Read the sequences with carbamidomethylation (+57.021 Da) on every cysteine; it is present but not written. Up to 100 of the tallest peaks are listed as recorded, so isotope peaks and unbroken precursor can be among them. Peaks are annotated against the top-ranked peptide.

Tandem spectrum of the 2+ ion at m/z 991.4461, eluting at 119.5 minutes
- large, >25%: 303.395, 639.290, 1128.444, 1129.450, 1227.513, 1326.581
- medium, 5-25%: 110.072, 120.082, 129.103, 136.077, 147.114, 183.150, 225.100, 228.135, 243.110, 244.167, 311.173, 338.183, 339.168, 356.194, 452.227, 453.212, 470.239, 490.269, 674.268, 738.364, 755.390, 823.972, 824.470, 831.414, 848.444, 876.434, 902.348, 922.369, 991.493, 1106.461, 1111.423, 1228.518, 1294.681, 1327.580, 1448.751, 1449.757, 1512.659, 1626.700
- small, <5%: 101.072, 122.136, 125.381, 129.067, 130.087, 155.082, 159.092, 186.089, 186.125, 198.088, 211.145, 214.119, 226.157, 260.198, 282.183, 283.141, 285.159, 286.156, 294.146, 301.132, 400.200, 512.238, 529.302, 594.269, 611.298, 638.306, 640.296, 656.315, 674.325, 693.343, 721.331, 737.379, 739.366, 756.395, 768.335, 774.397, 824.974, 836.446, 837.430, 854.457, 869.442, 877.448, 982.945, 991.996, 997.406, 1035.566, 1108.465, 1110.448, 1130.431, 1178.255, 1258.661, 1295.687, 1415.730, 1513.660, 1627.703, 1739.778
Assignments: none
Sequences that fit: no peptide assigned

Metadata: Organism: Drosophila melanogaster. Cleavage enzyme: trypsin. The data were collected using HCD fragmentation.